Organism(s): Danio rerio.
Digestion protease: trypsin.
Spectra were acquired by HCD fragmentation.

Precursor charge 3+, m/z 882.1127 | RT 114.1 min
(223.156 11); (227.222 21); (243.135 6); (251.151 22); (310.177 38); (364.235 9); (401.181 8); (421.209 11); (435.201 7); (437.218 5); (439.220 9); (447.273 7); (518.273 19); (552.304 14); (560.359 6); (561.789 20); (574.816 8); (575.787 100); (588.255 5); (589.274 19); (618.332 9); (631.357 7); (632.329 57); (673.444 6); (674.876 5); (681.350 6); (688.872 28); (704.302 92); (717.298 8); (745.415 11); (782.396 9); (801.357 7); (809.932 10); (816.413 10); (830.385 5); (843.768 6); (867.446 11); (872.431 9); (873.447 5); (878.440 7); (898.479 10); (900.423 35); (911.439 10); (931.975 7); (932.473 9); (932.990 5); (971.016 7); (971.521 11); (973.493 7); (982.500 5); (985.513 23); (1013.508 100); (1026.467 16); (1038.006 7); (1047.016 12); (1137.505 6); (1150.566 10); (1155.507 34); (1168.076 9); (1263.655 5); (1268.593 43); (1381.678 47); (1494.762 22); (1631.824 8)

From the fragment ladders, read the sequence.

The precursor m/z of 882.1127 at charge 3+ translates to a neutral mass of 2643.316 Da.

y series (read from the C-terminus; start 19.018, water plus a proton):
y2 310.177: +291.159 = a gap that could be K + Y
y3 439.220: +129.043 = E
y4 552.304: +113.084 = L/I
y5 681.350: +129.046 = E
y6 782.396: +101.046 = T
y7 911.439: +129.043 = E
y8 1026.467: +115.028 = D
y9 1155.507: +129.040 = E
y10 1268.593: +113.086 = L/I
y11 1381.678: +113.085 = L/I
y12 1494.762: +113.084 = L/I
y13 1631.824: +137.062 = H
MH+ exceeds the last y ion by 1012.50, corresponding to a stretch that the mass alone does not identify

Reading the b ions from the N-terminus, with a proton (1.007) as the start:
b? 435.201: +434.194 = a stretch that the mass alone does not identify
b? 589.274: +154.073 = a gap that could be G + P
b? 704.302: +115.028 = D
b? 801.357: +97.055 = P
b? 900.423: +99.066 = V
b? 1013.508: +113.085 = L/I
b? 1150.566: +137.058 = H
b? 1263.655: +113.089 = L/I

These singly charged ions give only part of the sequence: [gap 434.194][gap 154.073]DPVLHLLLEDETELE[gap 291.159]. Read L as L or I.

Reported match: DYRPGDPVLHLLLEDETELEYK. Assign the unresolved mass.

DYR accounts for the 434.194 gap (calc. 434.191).
PG accounts for the 154.073 gap (calc. 154.074).
YK accounts for the 291.159 gap (calc. 291.158).
Calculated mass 2643.307 Da; observed 2643.316 Da.

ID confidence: 0.99
Explained peaks: 223.156 [int(LH-CO)] | 243.135 [int(LE)] | 251.151 [int(LH)] | 310.177 [y2] | 364.235 [int(LHL)] | 401.181 [b7++] | 421.209 [y3-H2O] | 435.201 [b3] | 439.220 [y3] | 447.273 [int(PVLH)] | 552.304 [y4] | 560.359 [int(PVLHL)] | 575.787 [b10++] | 589.274 [b5] | 632.329 [b11++] | 673.444 [int(PVLHLL)] | 681.350 [y5] | 688.872 [b12++] | 704.302 [b6] | 745.415 [b13++] | 782.396 [y6] | 801.357 [b7] | 809.932 [b14++] | 816.413 [y13++] | 843.768 [y21+++] | 867.446 [b15++] | 872.431 [a8] | 900.423 [b8] | 911.439 [y7] | 931.975 [b16++] | 932.473 [b16++ isotope] | 971.016 [y16++] | 971.521 [y16++ isotope] | 973.493 [b17-H2O++] | 982.500 [b17++] | 985.513 [a9] | 1013.508 [b9] | 1026.467 [y8] | 1038.006 [b18-H2O++] | 1047.016 [b18++] | 1137.505 [y9-H2O] | 1150.566 [b10] | 1155.507 [y9] | 1168.076 [b20++] | 1263.655 [b11] | 1268.593 [y10] | 1381.678 [y11] | 1494.762 [y12] | 1631.824 [y13]